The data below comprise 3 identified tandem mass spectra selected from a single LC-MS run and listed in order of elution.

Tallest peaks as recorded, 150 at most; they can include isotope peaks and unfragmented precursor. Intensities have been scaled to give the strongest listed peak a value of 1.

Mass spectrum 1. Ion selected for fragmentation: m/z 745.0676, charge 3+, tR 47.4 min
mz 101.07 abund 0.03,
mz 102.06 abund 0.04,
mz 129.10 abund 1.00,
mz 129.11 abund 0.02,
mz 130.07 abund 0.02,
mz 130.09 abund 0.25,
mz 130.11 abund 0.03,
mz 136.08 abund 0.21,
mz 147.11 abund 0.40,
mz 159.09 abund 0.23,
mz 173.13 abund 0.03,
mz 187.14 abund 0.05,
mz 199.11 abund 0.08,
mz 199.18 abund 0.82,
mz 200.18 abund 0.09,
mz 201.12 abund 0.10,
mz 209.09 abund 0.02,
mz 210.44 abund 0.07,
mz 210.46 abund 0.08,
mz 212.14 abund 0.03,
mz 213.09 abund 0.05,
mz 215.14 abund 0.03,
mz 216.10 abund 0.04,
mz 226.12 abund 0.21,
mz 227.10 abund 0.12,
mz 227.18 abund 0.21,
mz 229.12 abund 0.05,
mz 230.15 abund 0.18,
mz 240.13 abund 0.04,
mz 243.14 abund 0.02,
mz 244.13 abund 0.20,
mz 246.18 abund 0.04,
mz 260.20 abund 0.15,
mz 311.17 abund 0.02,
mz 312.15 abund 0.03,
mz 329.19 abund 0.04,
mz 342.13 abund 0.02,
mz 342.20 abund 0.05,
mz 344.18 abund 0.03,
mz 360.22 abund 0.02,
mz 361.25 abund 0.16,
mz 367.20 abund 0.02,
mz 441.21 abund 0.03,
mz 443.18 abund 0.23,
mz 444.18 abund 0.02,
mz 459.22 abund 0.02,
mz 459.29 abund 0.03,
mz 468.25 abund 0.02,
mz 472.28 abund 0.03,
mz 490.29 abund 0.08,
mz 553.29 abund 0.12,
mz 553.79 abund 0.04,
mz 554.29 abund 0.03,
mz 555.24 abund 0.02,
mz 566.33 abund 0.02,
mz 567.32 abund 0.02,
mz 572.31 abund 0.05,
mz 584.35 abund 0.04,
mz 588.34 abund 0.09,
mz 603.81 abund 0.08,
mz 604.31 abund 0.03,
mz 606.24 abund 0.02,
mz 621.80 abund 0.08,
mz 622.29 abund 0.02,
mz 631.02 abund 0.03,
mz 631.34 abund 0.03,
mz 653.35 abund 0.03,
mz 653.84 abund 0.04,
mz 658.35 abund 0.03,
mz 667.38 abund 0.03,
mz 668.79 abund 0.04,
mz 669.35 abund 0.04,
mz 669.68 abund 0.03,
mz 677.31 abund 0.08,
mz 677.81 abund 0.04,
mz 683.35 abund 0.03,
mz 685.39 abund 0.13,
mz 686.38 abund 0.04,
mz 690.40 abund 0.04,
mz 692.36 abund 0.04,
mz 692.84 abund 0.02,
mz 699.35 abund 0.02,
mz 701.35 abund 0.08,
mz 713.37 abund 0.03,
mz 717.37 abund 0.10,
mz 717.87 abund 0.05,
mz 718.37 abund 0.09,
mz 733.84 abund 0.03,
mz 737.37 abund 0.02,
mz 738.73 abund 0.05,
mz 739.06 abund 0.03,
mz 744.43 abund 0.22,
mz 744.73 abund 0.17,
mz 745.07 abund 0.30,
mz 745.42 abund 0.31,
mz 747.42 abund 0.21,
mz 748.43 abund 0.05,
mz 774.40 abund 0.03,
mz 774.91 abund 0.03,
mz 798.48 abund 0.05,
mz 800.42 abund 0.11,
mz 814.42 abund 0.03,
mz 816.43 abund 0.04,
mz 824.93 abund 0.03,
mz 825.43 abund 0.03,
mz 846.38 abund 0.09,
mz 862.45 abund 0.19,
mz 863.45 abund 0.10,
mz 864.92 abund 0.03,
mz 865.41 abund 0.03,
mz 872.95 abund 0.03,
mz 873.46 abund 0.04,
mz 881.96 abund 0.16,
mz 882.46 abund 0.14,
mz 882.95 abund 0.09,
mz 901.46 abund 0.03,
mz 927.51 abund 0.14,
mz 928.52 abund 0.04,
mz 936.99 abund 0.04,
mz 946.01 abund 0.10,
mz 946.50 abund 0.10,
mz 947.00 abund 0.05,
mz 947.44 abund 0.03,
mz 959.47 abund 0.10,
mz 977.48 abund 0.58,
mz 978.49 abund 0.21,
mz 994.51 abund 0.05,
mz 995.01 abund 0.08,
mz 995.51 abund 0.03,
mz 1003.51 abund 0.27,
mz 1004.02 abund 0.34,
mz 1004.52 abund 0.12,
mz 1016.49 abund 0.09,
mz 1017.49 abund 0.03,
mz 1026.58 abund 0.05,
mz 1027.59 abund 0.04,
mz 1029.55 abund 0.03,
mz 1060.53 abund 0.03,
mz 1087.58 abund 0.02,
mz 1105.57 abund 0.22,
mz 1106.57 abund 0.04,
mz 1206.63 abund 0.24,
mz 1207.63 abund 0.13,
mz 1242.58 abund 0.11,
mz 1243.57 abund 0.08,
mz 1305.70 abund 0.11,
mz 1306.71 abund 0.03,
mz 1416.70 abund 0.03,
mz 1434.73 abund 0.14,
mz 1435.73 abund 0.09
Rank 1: LIDKNTIEVTKDDGTVETIK picked at isotope +1 99%
Bond coverage: 17 of 19
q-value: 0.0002
Neutral mass: 2232.181 Da (M+1 peak)
What each peak is: 102.06 -> E immonium, 129.10 -> y1-18, 130.09 -> y1-17, 147.11 -> y1, 173.13 -> internal-VT-28, 187.14 -> internal-TI-28, 199.18 -> a2, 200.18 -> a2 iso1, 201.12 -> internal-VT, 212.14 -> internal-TK-18, 215.14 -> internal-TI, 216.10 -> internal-NT, 227.18 -> b2, 229.12 -> internal-ID, 230.15 -> internal-TK, 244.13 -> internal-DK, 260.20 -> y2, 342.20 -> b3, 344.18 -> internal-TIE, 361.25 -> y3, 459.22 -> internal-DKNT, 472.28 -> y4-18, 490.29 -> y4, 553.29 -> y10^2+, 553.79 -> y10^2+ iso1, 554.29 -> y10^2+ iso2, 566.33 -> b5-18, 567.32 -> b5-17, 584.35 -> b5, 603.81 -> y11^2+, 604.31 -> y11^2+ iso1, 653.35 -> y12^2+, 667.38 -> b6-18, 669.35 -> y18^3+, 669.68 -> y18^3+ iso1, 685.39 -> b6, 690.40 -> y6, 738.73 -> precursor-18^3+, 739.06 -> precursor-18^3+ iso1, 744.73 -> precursor^3+, 745.07 -> precursor^3+ iso1, 747.42 -> y7, 748.43 -> y7 iso1, 774.40 -> y14^2+, 798.48 -> b7, 816.43 -> y15-17^2+, 824.93 -> y15^2+, 862.45 -> y8, 863.45 -> y8 iso1, 872.95 -> y16-18^2+, 873.46 -> y16-17^2+, 881.96 -> y16^2+, 882.46 -> y16^2+ iso1, 882.95 -> y16^2+ iso2, 927.51 -> b8, 936.99 -> y17-18^2+, 946.01 -> y17^2+, 946.50 -> y17^2+ iso1, 947.00 -> y17^2+ iso2, 959.47 -> y9-18, 977.48 -> y9, 978.49 -> y9 iso1, 994.51 -> y18-18^2+, 995.01 -> y18-17^2+, 995.51 -> y18-17^2+ iso1, 1003.51 -> y18^2+, 1004.02 -> y18^2+ iso1, 1004.52 -> y18^2+ iso2, 1026.58 -> b9, 1087.58 -> y10-18, 1105.57 -> y10, 1106.57 -> y10 iso1, 1206.63 -> y11, 1207.63 -> y11 iso1, 1305.70 -> y12, 1306.71 -> y12 iso1, 1416.70 -> y13-18, 1434.73 -> y13, 1435.73 -> y13 iso1

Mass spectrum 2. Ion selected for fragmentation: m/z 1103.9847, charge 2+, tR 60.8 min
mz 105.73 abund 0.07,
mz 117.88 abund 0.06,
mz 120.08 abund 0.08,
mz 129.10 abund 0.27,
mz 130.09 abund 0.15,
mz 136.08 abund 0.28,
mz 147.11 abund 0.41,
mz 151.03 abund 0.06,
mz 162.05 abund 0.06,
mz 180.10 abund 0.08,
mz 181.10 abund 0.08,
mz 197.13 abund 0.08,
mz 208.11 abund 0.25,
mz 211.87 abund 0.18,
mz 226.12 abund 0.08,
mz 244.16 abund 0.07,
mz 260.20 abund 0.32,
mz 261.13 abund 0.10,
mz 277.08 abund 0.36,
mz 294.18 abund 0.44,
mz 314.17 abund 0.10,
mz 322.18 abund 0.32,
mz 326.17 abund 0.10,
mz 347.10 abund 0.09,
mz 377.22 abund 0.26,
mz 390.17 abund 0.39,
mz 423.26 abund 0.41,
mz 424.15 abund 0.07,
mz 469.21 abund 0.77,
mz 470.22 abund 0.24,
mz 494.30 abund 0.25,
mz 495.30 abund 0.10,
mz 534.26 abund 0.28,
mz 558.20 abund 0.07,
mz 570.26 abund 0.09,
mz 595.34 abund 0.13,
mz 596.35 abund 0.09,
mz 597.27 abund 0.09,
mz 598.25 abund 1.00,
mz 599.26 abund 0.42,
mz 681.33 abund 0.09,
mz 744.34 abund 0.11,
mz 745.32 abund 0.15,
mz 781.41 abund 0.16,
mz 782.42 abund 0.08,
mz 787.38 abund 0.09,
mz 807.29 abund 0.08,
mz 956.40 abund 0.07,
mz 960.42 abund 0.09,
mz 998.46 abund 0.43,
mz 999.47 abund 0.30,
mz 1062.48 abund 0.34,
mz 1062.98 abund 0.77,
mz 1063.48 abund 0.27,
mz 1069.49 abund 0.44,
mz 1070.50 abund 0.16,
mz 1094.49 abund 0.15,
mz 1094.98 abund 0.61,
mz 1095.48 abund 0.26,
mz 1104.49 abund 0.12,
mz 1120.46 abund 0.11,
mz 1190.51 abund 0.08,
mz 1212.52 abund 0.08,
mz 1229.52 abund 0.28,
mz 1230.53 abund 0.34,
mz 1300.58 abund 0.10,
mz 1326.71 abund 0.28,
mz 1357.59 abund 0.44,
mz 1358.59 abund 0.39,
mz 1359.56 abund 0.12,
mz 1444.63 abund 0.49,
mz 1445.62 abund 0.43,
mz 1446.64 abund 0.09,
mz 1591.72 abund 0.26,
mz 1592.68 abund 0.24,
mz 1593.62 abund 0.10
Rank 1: QPLM[+15.9949]EFSGAC[+57.0215]AGC[+57.0215]GETAYIK picked at isotope +1 99%
Bond coverage: 14 of 19
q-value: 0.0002
Neutral mass: 2205.955 Da (M+1 peak)
What each peak is: 120.08 -> F immonium, 129.10 -> y1-18, 130.09 -> y1-17, 136.08 -> Y immonium, 147.11 -> y1, 208.11 -> b2-18, 226.12 -> b2, 260.20 -> y2, 261.13 -> internal-LM[+15.9949], 277.08 -> internal-M[+15.9949]E, 322.18 -> b3-17, 347.10 -> internal-C[+57.0215]GE, 390.17 -> internal-LM[+15.9949]E, 423.26 -> y3, 424.15 -> internal-M[+15.9949]EF, 469.21 -> b4-17, 470.22 -> b4-17 iso1, 494.30 -> y4, 495.30 -> y4 iso1, 595.34 -> y5, 597.27 -> b5-18, 598.25 -> b5-17, 599.26 -> b5-17 iso1, 744.34 -> b6-18, 745.32 -> b6-17, 781.41 -> y7, 782.42 -> y7 iso1, 960.42 -> b9-17, 998.46 -> y9, 999.47 -> y9 iso1, 1069.49 -> y10, 1070.50 -> y10 iso1, 1094.49 -> precursor-18^2+, 1094.98 -> precursor-17^2+, 1095.48 -> precursor-17^2+ iso1, 1120.46 -> b10-17, 1190.51 -> b11-18, 1212.52 -> y11-17, 1229.52 -> y11, 1230.53 -> y11 iso1, 1300.58 -> y12, 1357.59 -> y13, 1358.59 -> y13 iso1, 1444.63 -> y14, 1591.72 -> y15, 1593.62 -> b15-18

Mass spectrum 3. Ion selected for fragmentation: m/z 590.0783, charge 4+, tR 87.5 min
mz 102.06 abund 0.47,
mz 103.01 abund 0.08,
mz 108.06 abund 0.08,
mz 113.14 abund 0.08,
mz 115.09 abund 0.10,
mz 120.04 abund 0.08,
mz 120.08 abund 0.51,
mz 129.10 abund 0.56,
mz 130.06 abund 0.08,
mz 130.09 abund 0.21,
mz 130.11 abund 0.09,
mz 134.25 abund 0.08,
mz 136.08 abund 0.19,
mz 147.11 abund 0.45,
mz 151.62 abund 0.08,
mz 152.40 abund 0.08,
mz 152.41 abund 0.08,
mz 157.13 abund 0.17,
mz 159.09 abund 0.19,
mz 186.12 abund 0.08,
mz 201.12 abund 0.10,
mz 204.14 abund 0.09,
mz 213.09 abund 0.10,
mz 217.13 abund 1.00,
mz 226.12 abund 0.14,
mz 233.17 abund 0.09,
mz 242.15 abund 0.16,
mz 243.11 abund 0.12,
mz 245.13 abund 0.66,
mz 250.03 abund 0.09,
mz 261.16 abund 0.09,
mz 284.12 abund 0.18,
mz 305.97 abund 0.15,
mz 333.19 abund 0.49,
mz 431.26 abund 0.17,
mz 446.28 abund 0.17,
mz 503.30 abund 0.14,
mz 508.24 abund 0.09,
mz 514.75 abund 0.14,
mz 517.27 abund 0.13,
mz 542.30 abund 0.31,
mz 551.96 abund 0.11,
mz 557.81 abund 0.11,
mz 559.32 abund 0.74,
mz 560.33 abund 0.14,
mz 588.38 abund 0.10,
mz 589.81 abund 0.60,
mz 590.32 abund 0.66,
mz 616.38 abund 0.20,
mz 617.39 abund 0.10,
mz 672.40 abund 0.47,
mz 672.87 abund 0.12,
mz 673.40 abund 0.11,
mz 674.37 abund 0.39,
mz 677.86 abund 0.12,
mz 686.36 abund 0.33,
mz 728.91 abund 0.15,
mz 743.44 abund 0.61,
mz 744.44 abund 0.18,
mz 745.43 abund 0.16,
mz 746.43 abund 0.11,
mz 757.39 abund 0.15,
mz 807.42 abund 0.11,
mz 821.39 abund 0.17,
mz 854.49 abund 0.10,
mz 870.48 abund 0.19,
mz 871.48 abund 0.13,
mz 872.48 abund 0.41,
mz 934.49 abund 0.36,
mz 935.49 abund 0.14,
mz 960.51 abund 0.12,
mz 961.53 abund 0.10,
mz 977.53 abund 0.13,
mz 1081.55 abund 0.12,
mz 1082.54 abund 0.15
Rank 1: KGFIGIETNKPDAIEAIQNVAK picked at isotope +1 99%
Bond coverage: 14 of 21
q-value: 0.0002
Neutral mass: 2356.284 Da (M+1 peak)
What each peak is: 102.06 -> E immonium, 120.08 -> F immonium, 129.10 -> y1-18, 130.09 -> y1-17, 130.11 -> y1-18 iso1, 147.11 -> y1, 186.12 -> b2, 201.12 -> y2-17, 213.09 -> internal-PD, 242.15 -> internal-IQ, 243.11 -> internal-QN, 284.12 -> internal-PDA, 333.19 -> b3, 431.26 -> y4, 446.28 -> b4, 503.30 -> b5, 542.30 -> y5-17, 559.32 -> y5, 560.33 -> y5 iso1, 588.38 -> a6, 616.38 -> b6, 617.39 -> b6 iso1, 672.40 -> y6, 673.40 -> y6 iso1, 686.36 -> b13^2+, 743.44 -> y7, 744.44 -> y7 iso1, 745.43 -> b7, 746.43 -> b7 iso1, 807.42 -> b15^2+, 872.48 -> y8, 960.51 -> b9

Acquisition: The origin of the sample is Clostridioides difficile 630. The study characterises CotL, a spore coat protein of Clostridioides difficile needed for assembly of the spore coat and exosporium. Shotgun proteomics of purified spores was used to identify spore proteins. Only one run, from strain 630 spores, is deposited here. Experimental condition: strain: 630; material: spores; extract: total spore proteins, urea 8 M. enzyme=trypsin. Mass spectrometer Q Exactive HF, fragmentation HCD.